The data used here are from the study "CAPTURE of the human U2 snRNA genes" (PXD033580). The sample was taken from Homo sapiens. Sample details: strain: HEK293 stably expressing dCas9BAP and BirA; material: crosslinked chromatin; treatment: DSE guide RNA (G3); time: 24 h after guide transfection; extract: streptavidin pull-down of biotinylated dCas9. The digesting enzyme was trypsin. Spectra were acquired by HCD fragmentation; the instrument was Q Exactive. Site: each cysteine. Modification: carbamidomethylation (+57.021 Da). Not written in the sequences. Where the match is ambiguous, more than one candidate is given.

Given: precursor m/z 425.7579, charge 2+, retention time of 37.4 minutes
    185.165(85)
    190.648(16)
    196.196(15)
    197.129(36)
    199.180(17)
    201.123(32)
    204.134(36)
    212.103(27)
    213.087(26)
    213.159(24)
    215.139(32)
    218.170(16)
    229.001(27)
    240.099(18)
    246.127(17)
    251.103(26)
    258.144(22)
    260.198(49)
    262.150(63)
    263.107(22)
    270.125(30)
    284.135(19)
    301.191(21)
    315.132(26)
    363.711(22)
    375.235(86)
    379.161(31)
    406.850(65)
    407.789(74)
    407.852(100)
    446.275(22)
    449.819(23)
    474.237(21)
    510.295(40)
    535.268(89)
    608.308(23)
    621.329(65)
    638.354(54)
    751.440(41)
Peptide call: VLQSYLK [fairly high, 95%]
Modified residues: none; Calculated mass: 849.4960 Da; Share of listed intensity explained: 27%; Bond coverage: 4 of 6; Protein: Cytoplasmic dynein 2 heavy chain 1 (DYNC2H1, Q8NCM8); Position in protein: 3939-3945; Neutral mass: 849.501 Da
Fragment annotation:
    185.165(85) [a2]
    190.648(16) [n/a]
    196.196(15) [n/a]
    197.129(36) [n/a]
    199.180(17) [n/a]
    201.123(32) [n/a]
    204.134(36) [n/a]
    212.103(27) [n/a]
    213.087(26) [n/a]
    213.159(24) [b2]
    215.139(32) [n/a]
    218.170(16) [n/a]
    229.001(27) [n/a]
    240.099(18) [n/a]
    246.127(17) [n/a]
    251.103(26) [n/a]
    258.144(22) [n/a]
    260.198(49) [y2]
    262.150(63) [n/a]
    263.107(22) [n/a]
    270.125(30) [n/a]
    284.135(19) [n/a]
    301.191(21) [n/a]
    315.132(26) [n/a]
    363.711(22) [n/a]
    375.235(86) [n/a]
    379.161(31) [internal QSY]
    406.850(65) [n/a]
    407.789(74) [n/a]
    407.852(100) [n/a]
    446.275(22) [n/a]
    449.819(23) [n/a]
    474.237(21) [n/a]
    510.295(40) [y4]
    535.268(89) [n/a]
    608.308(23) [n/a]
    621.329(65) [y5-NH3]
    638.354(54) [y5]
    751.440(41) [y6]